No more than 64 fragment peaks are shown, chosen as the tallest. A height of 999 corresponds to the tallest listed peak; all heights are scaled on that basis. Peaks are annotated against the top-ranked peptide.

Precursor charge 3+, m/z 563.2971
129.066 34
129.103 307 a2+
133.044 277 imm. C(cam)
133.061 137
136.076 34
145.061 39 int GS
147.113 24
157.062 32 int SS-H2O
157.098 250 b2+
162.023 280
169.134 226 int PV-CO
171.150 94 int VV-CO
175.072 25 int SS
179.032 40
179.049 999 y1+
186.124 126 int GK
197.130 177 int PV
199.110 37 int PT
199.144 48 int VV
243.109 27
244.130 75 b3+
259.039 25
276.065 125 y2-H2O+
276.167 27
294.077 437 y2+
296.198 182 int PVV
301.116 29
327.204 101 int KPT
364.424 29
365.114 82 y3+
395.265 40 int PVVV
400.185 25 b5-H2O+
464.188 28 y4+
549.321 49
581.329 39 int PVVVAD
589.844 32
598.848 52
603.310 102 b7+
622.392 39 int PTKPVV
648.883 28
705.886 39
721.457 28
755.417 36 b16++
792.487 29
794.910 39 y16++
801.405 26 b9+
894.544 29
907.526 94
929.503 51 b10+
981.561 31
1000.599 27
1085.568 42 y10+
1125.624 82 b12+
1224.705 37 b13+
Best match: VGSSSGKPTKPVVVADC[+57.0215]
Estimated confidence: 0.99
Molecular formula: C71H122N20O25S; Share of listed intensity explained: 79%; Bond coverage: 11 of 16; Organism: Arabidopsis thaliana; Precursor neutral mass: 1686.869 Da; Cleavage: one end was not made by the enzyme

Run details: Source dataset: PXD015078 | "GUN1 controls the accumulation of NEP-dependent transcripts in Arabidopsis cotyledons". Derived from Arabidopsis thaliana. Sample conditions: strain: Col-0; genotype: wild type; material: seedlings (cotyledons); treatment: lincomycin; time: 6 days after sowing; extract: soluble protein fraction. enzyme=trypsin. Analysis was carried out on Q Exactive.